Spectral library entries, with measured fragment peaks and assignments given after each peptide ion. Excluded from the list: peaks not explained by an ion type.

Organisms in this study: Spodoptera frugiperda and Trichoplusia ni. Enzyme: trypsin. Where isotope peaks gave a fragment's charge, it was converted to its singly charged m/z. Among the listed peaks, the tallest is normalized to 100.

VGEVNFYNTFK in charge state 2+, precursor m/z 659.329
120.081 : 37 (imm F), 129.102 : 13 (a2), 136.076 : 11 (imm Y), 147.113 : 28 (y1), 157.097 : 12 (b2), 286.141 : 47 (b3), 509.274 : 15 (y4), 672.335 : 15 (y5), 819.401 : 50 (y6), 933.448 : 100 (y7)
1032.514 : 34 (y8), 1161.569 : 15 (y9), 1218.584 : 47 (y10)
Reliability: 99%

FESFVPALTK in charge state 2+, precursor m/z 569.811
120.081 : 66 (imm F), 129.102 : 6 (y1-H2O), 147.113 : 7 (y1), 169.097 : 8 (internal-PA), 207.113 : 2 (internal-SF-CO), 235.108 : 6 (internal-SF), 248.161 : 11 (y2), 249.124 : 74 (a2), 277.118 : 37 (b2), 282.179 : 10 (internal-PAL)
334.177 : 3 (internal-SFV), 346.139 : 9 (b3-H2O), 361.242 : 6 (y3), 364.151 : 7 (b3), 383.230 : 8 (internal-PALT), 493.209 : 3 (b4-H2O), 511.324 : 7 (y5-H2O), 529.335 : 100 (y5), 628.400 : 19 (y6), 775.477 : 13 (y7)
862.504 : 83 (y8), 973.528 : 2 (y9-H2O), 991.546 : 11 (y9)
Reliability: 99%

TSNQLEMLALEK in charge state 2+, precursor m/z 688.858
129.102 : 6 (y1-H2O), 130.086 : 6 (y1-NH3), 147.113 : 11 (y1), 161.092 : 14 (a2), 189.087 : 11 (b2), 243.110 : 11 (internal-NQ), 258.146 : 11 (y2-H2O), 276.155 : 25 (y2), 389.243 : 11 (y3), 431.190 : 11 (b4)
445.211 : 13 (internal-EMLA), 460.278 : 37 (y4), 573.362 : 12 (y5), 704.401 : 29 (y6), 946.531 : 100 (y8)
Reliability: 99%

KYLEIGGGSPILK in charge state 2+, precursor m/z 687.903
129.102 : 100 (y1-H2O), 136.076 : 43 (imm Y), 147.113 : 45 (y1), 260.197 : 28 (y2), 298.176 : 13 (internal-SPI), 470.333 : 41 (y4), 647.376 : 14 (b5), 671.415 : 12 (y7), 728.433 : 91 (y8), 841.515 : 31 (y9)
970.565 : 29 (y10), 1083.642 : 62 (y11), 1115.609 : 38 (b11), 1246.697 : 26 (y12)
Reliability: 99%